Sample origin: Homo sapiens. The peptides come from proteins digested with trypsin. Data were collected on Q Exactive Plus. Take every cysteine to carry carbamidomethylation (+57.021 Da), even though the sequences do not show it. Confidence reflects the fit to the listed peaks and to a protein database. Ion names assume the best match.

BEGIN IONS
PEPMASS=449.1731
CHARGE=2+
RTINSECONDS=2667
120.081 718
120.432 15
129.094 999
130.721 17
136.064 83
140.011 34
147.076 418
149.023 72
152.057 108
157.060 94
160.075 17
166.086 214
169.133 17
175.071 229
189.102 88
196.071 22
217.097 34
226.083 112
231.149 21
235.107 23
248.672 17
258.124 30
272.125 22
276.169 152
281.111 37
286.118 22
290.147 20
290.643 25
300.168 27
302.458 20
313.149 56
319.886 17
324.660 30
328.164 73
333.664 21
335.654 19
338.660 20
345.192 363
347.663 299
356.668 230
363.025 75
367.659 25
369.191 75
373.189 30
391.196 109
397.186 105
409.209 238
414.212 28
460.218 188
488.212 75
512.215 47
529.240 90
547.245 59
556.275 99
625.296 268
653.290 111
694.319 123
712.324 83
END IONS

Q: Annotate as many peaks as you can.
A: y1 at 166.09, y2 at 281.11, y3 at 409.21, y4 at 556.28, b2 at 175.07, y3-H2O at 391.20, y5-H3PO4 at 625.30, y5-H3PO4++ at 313.15, y6-H3PO4 at 712.32, y6-H3PO4++ at 356.67, b2-H2O at 157.06, a2 at 147.08, int. FK at 276.17, imm F at 120.08

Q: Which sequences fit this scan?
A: SSS(ph)FKDF [0.98]